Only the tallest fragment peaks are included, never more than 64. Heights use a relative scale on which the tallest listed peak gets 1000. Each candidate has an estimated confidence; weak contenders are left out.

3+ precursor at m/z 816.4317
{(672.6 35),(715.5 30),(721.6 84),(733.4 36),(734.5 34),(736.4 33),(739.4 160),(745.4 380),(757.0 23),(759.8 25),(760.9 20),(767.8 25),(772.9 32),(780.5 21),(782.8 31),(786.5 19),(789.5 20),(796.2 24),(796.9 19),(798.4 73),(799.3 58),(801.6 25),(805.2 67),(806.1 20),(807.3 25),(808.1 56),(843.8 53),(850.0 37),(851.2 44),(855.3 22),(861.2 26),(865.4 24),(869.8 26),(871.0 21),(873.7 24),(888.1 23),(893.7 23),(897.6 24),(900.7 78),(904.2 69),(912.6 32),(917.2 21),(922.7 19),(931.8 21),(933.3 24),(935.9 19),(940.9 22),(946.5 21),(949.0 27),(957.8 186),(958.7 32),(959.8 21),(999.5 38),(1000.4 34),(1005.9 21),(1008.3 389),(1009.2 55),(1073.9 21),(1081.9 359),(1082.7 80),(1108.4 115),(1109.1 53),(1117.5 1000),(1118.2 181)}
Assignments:
  1117.5 y19++
  1008.3 y17++
  745.4 y19+++ or b7-NH3+
  1081.9 y18++
  957.8 y16++
  739.4 y19-H2O+++ or y19-NH3+++
  1108.4 y19-H2O++ or y19-NH3++
  721.6 y18+++
  736.4 y6+
  865.4 y7+
Best candidate: TIAFTNNAFNNVFKEFNISKK (prob. 99%)
Monoisotopic mass: 2446.2645 Da | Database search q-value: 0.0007 | From protein: Putative P216 surface protein (MHJ_0493, Q4A9J2) | Organism: Mesomycoplasma hyopneumoniae | Measured neutral mass: 2446.273 Da | Residues the ladder does not order: T1-I2, N6-K14, F16-K21

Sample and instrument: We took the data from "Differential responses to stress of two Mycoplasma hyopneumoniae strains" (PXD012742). Organisms in this study: Mesomycoplasma hyopneumoniae J and Mesomycoplasma hyopneumoniae 7448. The sample: strain: 7448; treatment: control (no stress). The digestion used trypsin. Data were collected with CID fragmentation on LTQ Orbitrap Elite. Fragment tolerance: 0.5 m/z.